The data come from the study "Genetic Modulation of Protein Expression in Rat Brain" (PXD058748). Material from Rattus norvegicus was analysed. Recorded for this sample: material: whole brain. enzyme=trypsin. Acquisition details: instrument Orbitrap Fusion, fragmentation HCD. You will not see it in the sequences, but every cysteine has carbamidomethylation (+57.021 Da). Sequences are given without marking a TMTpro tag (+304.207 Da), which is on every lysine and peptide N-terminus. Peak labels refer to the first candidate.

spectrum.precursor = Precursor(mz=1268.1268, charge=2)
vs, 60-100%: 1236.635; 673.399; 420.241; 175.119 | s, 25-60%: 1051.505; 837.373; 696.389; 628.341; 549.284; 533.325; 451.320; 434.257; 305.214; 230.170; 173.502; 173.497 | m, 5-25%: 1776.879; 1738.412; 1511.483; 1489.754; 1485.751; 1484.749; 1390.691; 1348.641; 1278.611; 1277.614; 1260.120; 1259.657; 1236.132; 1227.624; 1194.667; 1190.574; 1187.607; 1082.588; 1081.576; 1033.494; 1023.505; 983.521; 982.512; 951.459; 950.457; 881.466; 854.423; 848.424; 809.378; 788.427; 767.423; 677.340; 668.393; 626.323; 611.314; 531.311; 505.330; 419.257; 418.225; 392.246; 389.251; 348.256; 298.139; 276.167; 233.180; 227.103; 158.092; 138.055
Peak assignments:
ion	m/z
y1-NH3	158.092
y1	175.119
y2	276.167
internal PEA	298.139
cleaved tag	305.214
y3	389.251
b1	434.257
b2	549.284
y6	673.399
b3	677.340
y7	788.427
a4	809.378
b4	837.373
b5	950.457
b5 13C	951.459
y9-H2O	983.521
a6	1023.505
b6-H2O	1033.494
b6	1051.505
y10	1187.607
b9	1348.641
y13	1484.749
Top candidate: EDQCLTPEAWNVDQGVITR (confident)
Mods: only the fixed ones; Chemical formula: C102[13C]7H172N28[15N]2O37S; Calculated monoisotopic mass: 2534.2396 Da; Explained intensity: 35%; Backbone bonds with an ion: 12 of 18; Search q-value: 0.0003; Observed mass: 2534.239 Da; Order not shown by the fragments: P7-A9, W10-V12, Q14-V16